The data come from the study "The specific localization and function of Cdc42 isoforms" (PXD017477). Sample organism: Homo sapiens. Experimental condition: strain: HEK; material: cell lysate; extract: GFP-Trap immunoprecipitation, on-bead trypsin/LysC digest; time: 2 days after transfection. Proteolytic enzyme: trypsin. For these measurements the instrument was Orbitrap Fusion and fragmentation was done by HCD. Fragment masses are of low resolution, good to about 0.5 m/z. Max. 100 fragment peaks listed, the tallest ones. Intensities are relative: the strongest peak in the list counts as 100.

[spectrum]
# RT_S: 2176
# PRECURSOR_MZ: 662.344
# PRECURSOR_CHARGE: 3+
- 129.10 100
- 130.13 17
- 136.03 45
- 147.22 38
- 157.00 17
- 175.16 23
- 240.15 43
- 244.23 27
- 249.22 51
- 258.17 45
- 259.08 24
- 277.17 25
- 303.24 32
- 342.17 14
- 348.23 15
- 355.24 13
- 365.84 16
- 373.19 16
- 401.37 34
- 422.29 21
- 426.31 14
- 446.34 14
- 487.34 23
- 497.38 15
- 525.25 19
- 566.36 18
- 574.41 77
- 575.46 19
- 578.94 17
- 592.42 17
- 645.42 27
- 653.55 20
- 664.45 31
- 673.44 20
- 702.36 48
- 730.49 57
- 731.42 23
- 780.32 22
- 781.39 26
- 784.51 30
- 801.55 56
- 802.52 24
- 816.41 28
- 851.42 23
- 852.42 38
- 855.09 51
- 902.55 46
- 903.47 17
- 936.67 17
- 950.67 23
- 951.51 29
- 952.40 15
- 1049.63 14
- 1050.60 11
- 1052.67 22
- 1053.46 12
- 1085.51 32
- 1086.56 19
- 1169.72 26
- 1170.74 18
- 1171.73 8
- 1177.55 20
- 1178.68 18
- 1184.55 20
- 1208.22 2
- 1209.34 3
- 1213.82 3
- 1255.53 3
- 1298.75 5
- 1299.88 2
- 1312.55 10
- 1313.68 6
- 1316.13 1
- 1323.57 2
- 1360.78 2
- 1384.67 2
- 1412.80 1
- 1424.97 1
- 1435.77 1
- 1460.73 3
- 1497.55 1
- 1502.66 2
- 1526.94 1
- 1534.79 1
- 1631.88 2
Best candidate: LYAAMHEPDGVAGVSAIRK - 99%
Chemical formula: C87H141N25O26S | Backbone bonds with an ion: 14 of 18 | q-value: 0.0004 | Protein's organism: Homo sapiens | Neutral mass: 1984.010 Da | Residues whose order the peaks leave open: A4-M5, P8-G10, A16-I17
Marked peaks: 147.22 y1 | 303.24 y2 | 487.34 y4 | 244.23 y4 2+ | 574.41 y5 | 673.44 y6 | 730.49 y7 | 365.84 y7 2+ | 801.55 y8 | 401.37 y8 2+ | 1169.72 y12 | 1298.75 y13 | 1435.77 y14 | 855.09 y17 2+ | 936.67 y18 2+ | 277.17 b2 | 348.23 b3 | 816.41 b7 | 1085.51 b10 | 1184.55 b11 | 1255.53 b12 | 1312.55 b13 | 129.10 y1-H2O | 249.22 a2 | 136.03 imm(Y) | 575.46 y5 iso1 | 731.42 y7 iso1 | 802.52 y8 iso1 | 1086.56 b10 iso1 | 1170.74 y12 iso1 | 1299.88 y13 iso1 | 1313.68 b13 iso1